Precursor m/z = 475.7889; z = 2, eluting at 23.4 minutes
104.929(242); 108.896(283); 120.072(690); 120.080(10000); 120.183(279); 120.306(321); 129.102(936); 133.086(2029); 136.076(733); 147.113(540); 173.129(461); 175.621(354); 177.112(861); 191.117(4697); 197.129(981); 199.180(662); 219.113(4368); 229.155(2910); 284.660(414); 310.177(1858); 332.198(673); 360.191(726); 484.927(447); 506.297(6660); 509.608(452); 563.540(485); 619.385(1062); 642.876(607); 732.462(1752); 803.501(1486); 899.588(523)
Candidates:
  FALIPVYK | 99%
Mods: none; Formula: C49H75N9O10; Calculated monoisotopic mass: 949.5637 Da; Precursor error: -0.5 ppm; Bonds covered: 6 of 7; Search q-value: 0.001; Species: Xenopus laevis; Neutral mass: 949.563 Da; Stretches of unproven order: P5-V6
Peak identities: 147.113 y1+, 310.177 y2+, 506.297 y4+, 619.385 y5+, 732.462 y6+, 803.501 y7+, 219.113 b2+, 332.198 b3+, 129.102 y1-H2O+, 191.117 a2+, 197.129 int. PV, 360.191 int. PVY, 120.080 immonium F, 136.076 immonium Y

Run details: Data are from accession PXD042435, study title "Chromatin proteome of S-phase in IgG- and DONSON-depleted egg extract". Sample species: Xenopus laevis. Conditions of this sample: material: egg extract replicating chromatin; fraction: band 04. The digestion used trypsin. Instrument | Orbitrap Fusion Lumos.